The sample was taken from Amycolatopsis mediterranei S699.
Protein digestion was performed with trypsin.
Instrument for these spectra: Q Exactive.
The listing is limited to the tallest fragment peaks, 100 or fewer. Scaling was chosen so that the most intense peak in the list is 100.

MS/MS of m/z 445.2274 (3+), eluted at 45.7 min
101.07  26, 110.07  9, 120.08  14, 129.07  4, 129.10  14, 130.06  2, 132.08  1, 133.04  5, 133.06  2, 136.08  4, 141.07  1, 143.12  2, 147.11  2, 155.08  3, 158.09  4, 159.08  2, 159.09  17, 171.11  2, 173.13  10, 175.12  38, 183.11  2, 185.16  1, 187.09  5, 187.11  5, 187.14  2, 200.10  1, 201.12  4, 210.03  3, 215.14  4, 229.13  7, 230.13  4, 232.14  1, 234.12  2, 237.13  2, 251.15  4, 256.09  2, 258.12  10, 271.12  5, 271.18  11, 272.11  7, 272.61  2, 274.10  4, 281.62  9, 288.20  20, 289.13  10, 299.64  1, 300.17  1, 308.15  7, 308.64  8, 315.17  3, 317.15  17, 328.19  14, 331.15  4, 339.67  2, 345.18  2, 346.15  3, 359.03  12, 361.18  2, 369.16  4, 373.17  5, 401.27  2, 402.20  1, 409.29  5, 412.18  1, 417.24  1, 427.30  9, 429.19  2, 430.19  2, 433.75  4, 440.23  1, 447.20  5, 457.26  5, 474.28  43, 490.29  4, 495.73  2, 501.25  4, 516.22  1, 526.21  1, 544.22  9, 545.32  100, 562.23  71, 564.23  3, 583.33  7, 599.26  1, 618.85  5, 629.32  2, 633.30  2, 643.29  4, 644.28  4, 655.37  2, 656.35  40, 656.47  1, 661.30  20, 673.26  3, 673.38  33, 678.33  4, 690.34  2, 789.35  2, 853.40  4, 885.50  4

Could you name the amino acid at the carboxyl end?
The residue is arginine (R).

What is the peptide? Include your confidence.
C[+57.0215]KGTDVQAWIR (0.98)

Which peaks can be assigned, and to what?
101.07 imm(Q), 133.04 a1+, 141.07 internal GT-H2O, 158.09 y1-NH3+, 159.08 internal GT, 159.09 imm(W), 175.12 y1+, 200.10 internal QA, 229.13 y3-NH3++, 230.13 internal AW-CO, 256.09 internal GTD-H2O, 258.12 internal AW, 271.12 b2-H2O+, 271.18 y2-NH3+, 272.11 b2-NH3+, 272.61 b5-H2O++, 274.10 internal GTD, 281.62 b5++, 288.20 y2+, 289.13 b2+, 300.17 internal WI, 331.15 b6++, 346.15 b3+, 373.17 internal GTDV, 402.20 internal KGTD, 429.19 b4-H2O+, 447.20 b4+, 457.26 y3-NH3+, 474.28 y3+, 544.22 b5-H2O+, 545.32 y4+, 562.23 b5+, 633.30 a6+, 643.29 b6-H2O+, 656.35 y5-NH3+, 661.30 b6+, 673.38 y5+, 789.35 b7+

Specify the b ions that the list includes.
b2, b3, b4, b5, b6 and b7.